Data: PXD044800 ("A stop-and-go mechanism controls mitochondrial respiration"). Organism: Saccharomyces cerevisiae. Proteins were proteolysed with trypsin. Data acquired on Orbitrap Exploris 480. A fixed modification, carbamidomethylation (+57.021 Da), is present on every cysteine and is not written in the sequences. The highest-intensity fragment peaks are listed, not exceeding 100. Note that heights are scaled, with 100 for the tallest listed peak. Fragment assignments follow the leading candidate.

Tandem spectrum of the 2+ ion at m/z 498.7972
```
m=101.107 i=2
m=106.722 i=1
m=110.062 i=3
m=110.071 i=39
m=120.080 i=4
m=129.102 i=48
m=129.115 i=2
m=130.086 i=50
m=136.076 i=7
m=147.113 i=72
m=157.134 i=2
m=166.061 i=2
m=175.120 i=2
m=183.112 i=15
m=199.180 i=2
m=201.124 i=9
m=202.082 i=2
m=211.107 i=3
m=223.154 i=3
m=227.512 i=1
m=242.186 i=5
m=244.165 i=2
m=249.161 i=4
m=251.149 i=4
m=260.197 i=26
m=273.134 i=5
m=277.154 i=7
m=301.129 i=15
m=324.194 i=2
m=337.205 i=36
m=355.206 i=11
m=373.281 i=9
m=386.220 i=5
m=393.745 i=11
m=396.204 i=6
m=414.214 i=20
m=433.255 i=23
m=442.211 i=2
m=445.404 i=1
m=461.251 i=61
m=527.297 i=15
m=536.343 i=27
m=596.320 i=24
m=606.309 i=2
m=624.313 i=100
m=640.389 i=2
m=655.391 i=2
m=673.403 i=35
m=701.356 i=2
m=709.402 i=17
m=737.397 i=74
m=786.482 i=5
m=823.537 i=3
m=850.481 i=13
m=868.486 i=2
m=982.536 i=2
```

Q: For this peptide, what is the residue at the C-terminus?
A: Lysine, symbol K.

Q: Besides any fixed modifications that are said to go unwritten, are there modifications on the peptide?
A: Yes; cyclisation to pyroglutamate on the N-terminus.

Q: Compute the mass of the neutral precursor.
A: (m/z − 1.00728) × 2 = 995.580 Da.

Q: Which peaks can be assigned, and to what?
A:
* 101.107 = K immonium
* 110.071 = H immonium
* 129.102 = y1-18
* 130.086 = y1-17
* 136.076 = Y immonium
* 147.113 = y1
* 183.112 = a2
* 211.107 = b2
* 223.154 = internal IH-28
* 242.186 = y2-18
* 249.161 = internal YI-28
* 251.149 = internal IH
* 260.197 = y2
* 273.134 = internal HY-28
* 277.154 = internal YI
* 301.129 = internal HY
* 324.194 = b3
* 337.205 = y5^2
* 373.281 = y3
* 393.745 = y6^2
* 414.214 = internal IHY
* 433.255 = a4
* 461.251 = b4
* 527.297 = internal IHYI
* 536.343 = y4
* 596.320 = a5
* 606.309 = b5-18
* 624.313 = b5
* 673.403 = y5
* 709.402 = a6
* 737.397 = b6
* 786.482 = y6
* 850.481 = b7

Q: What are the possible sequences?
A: [Gln->pyro-Glu]-QVIHYIIK
Match confidence: high, 99%